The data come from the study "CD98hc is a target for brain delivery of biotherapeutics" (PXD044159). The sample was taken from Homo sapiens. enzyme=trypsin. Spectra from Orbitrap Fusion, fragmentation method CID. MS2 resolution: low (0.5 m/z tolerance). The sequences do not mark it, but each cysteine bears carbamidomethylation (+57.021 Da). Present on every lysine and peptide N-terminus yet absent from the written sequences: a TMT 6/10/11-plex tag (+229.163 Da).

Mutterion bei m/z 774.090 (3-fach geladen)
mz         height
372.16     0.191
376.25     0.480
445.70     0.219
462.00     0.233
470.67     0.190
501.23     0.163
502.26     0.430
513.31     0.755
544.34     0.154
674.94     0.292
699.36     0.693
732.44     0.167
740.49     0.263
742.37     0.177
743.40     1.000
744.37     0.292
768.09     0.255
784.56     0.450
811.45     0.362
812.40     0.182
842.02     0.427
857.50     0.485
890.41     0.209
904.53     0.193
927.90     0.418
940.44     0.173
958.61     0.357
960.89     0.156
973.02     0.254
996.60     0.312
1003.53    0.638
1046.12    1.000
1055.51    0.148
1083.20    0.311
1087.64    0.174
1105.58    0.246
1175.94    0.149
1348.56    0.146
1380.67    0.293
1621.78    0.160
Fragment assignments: 376.25 y1, 513.31 y2, 699.36 y3, 1055.51 y6, 732.44 y9++, 996.60 y15++, 857.50 b7, 958.61 b8, 1105.58 b9, 1380.67 b11, 1621.78 b13, 811.45 b13++, 904.53 b14++, 973.02 b15++, 1087.64 b9-H2O, 544.34 b9-H2O++, 470.67 y5++ or b8-H2O++, 940.44 y5 or y14++, 768.09 precursor-H2O+++
Candidate sequences:
* VITSGGITFCDQLWHK 99%
Modifications: only the fixed ones
Molecular formula: C100[13C]8H168N24[15N]2O28S
Calculated monoisotopic mass: 2319.2451 Da
Cleavages seen: 9 of 15
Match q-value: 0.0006
Protein match: Four and a half LIM domains protein 5 (FHL5, Q5TD97)
Species: Homo sapiens